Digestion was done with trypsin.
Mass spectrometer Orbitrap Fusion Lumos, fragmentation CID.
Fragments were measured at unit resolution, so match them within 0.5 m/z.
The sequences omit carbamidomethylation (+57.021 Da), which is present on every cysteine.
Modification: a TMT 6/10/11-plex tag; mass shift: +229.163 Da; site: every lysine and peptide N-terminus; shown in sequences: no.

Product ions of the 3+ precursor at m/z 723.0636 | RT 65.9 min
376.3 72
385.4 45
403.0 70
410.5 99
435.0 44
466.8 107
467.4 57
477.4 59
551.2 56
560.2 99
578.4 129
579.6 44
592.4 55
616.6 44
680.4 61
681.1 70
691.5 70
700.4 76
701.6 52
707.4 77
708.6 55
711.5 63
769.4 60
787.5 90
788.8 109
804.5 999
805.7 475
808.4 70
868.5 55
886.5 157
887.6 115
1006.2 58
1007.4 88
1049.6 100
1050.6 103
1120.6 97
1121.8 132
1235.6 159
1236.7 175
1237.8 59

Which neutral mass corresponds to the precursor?
A neutral mass of 2166.169 Da follows from (m/z − 1.00728) × 3.

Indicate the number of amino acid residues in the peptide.
A total of 15 residues.

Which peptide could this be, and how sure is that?
RNFGDLVSIQSESEK
Match probability: 0.98

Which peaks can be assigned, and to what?
376.3 y1
592.4 y3
808.4 y5
1049.6 y7
1235.6 y9
410.5 b5 2+
466.8 b6 2+
616.6 b9 2+
680.4 b10 2+
788.8 b12 2+